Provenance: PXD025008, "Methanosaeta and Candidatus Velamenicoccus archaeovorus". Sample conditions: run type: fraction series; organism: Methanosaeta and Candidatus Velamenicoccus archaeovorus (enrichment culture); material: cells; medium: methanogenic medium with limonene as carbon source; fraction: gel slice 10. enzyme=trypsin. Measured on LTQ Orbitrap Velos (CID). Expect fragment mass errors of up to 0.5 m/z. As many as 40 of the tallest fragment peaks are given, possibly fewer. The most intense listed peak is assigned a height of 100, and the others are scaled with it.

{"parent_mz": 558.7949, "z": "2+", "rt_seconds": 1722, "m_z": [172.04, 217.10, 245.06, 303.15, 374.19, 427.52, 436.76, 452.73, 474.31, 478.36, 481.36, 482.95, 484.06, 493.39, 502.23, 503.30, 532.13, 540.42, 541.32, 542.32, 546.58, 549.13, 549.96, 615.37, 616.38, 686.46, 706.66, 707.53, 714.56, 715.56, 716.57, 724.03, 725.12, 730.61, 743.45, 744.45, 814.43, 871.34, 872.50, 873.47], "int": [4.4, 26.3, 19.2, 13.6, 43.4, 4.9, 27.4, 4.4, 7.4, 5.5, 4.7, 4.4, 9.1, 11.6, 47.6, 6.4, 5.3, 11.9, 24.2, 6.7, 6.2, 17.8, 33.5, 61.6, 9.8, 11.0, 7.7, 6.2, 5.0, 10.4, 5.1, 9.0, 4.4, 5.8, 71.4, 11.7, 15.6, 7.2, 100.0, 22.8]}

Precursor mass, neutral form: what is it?
Evaluating 2 × (m/z − 1.00728) gives 1115.575 Da.

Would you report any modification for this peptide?
No, none.

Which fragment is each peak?
217.10 [a2] | 245.06 [b2] | 303.15 [y3] | 374.19 [y4 or b3] | 436.76 [y9++] | 474.31 [a5] | 493.39 [y10++] | 502.23 [y5 or b5] | 549.96 [parent-H2O++] | 615.37 [y6] | 616.38 [y6 isotope] | 686.46 [y7] | 743.45 [y8] | 744.45 [y8 isotope] | 814.43 [b8] | 871.34 [b9] | 872.50 [y9] | 873.47 [y9 isotope]

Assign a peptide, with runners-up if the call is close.
MIEGALQAGAR
P(correct): 0.99
Other candidates: none

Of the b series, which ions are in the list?
b2, b8 and b9.

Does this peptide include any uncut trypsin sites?
It has none.

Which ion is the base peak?
Ion: y9. m/z: 872.50. Corresponds to the last 9 residues (EGALQAGAR), charge 1+.

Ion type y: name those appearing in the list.
y3, y6, y7, y8, y9 and y10.